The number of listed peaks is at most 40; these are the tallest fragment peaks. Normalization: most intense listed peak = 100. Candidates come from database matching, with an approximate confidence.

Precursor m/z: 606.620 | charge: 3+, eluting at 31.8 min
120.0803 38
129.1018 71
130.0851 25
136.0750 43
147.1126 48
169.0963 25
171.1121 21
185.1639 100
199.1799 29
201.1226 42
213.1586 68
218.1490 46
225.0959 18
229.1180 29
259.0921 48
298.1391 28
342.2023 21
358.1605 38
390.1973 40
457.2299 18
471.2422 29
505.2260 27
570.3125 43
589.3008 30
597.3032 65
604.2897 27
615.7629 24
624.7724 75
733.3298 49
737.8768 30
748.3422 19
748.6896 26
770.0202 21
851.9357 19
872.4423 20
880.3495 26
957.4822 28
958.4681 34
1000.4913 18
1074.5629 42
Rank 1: IVEEVPAEAM[Oxidation]EVDGDAK (99%)
Modified residues: oxidation on M10; Formula: C76H124N18O31S; Theoretical neutral mass: 1816.8401 Da; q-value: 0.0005; Taxon: Caenorhabditis elegans; Neutral mass: 1816.838 Da; Order not shown by the fragments: I1-V2, P6-M10, G14-D15
Fragment matches: {"y1": 147.11, "y2": 218.15, "y4": 390.20, "y5": 505.23, "y6": 604.29, "y7": 733.33, "y12(2+)": 624.77, "b2": 213.16, "b3": 342.20, "b4": 471.24, "b5": 570.31, "y1-H2O": 129.10, "y1-NH3": 130.09, "y2-NH3": 201.12, "y7-H2O(2+)": 358.16, "y12-H2O(2+)": 615.76, "a2": 185.16, "internal-PA": 169.10, "internal-VE": 229.12, "internal-EE": 259.09, "internal-PAE": 298.14, "internal-VEEV": 457.23}

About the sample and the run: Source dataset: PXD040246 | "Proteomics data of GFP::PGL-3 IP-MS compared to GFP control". The origin of the sample is Caenorhabditis elegans. Recorded for this sample: material: embryos; treatment: heat stress (26 °C); extract: GFP-Trap immunoprecipitation. The proteins had been digested by trypsin. Peptides were fragmented with HCD and the spectra were recorded on Orbitrap Exploris 480.